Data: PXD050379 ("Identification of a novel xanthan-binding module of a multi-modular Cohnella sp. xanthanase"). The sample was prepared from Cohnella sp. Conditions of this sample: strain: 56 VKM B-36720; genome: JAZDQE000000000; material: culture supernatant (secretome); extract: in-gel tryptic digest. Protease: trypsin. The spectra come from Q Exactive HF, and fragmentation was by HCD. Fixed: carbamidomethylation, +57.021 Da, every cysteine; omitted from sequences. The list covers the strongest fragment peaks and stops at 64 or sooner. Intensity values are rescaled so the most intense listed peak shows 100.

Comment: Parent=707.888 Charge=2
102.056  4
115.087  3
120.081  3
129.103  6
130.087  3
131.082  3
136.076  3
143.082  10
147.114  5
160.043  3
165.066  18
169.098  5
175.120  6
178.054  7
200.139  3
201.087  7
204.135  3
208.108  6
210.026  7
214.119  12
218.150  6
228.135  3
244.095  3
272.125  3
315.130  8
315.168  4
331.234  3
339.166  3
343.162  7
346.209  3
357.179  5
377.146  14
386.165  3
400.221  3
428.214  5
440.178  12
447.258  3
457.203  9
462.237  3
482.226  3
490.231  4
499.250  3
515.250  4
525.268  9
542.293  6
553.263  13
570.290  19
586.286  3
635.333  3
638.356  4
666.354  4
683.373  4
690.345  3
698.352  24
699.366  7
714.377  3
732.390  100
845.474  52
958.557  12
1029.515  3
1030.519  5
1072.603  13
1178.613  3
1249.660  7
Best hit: AAAENIIPSTTGAAK
ID confidence: 99%
Explained intensity: 70%
Backbone bonds with an ion: 11 of 14
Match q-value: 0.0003
Interpreted peaks: {"y1 +K": 147.114, "y2 +A": 218.150, "y4 +GA": 346.209, "y5 +T": 447.258, "y7 +ST": 635.333, "y8 +P": 732.390, "y9 +I": 845.474, "y10 +I": 958.557, "y11 +N": 1072.603, "b2 +AA": 143.082, "b3 +A": 214.119, "b4 +E": 343.162, "b5 +N": 457.203, "b6 +I": 570.290, "b7 +I": 683.373, "y1-H2O": 129.103, "y1-NH3": 130.087, "y2-H2O": 200.139, "y8-H2O": 714.377, "b5-NH3": 440.178, "b6-NH3": 553.263, "b7-NH3": 666.354, "a2": 115.087, "a4": 315.168, "a6": 542.293, "parent-NH3^2+": 699.366, "int AE": 201.087, "int NI": 228.135, "int EN": 244.095, "int AAE": 272.125, "int AEN": 315.130, "int ENI-H2O": 339.166, "int ENI": 357.179, "int AAEN": 386.165, "int AENI": 428.214, "int PSTTGA": 515.250, "imm E": 102.056}